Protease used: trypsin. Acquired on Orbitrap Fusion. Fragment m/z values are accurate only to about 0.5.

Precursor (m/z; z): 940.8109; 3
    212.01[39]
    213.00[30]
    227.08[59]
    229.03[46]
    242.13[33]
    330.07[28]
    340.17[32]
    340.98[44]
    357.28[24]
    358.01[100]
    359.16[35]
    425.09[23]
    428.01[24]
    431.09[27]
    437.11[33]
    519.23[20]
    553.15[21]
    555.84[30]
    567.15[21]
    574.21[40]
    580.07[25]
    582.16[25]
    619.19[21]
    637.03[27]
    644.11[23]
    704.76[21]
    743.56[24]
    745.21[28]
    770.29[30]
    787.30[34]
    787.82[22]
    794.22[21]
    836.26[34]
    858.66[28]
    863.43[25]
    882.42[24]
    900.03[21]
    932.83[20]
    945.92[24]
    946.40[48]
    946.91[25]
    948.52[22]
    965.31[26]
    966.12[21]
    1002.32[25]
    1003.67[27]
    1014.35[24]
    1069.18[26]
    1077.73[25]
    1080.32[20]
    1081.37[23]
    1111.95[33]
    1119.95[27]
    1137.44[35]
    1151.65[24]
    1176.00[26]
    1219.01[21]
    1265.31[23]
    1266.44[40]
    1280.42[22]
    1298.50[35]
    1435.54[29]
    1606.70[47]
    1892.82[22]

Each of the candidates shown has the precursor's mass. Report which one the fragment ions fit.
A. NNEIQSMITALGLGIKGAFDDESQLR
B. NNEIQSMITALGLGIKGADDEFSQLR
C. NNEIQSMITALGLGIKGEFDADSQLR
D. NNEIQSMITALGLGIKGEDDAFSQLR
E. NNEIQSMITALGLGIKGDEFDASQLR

Final answer: E, NNEIQSMITALGLGIKGDEFDASQLR. Compare the matched b and y ions: 10 for A, 10 for B, 10 for C, 11 for D and 13 for E.

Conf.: very strong
Labelled peaks: 358.01 (b(3)), 946.40 (y(18)²⁺), 229.03 (b(2)), 340.98 (b(3)-NH3), 574.21 (y(5)), 212.01 (b(2)-NH3), 1137.44 (y(10)), 359.16 (b(3) iso1), 836.26 (y(7)), 1111.95 (y(21)²⁺), 1435.54 (y(13)), 330.07 (a(3)), 965.31 (y(8)), 1176.00 (y(22)²⁺), 1002.32 (y(19)²⁺), 582.16 (b(5)-NH3), 1014.35 (b(9)-NH3), 1080.32 (y(9))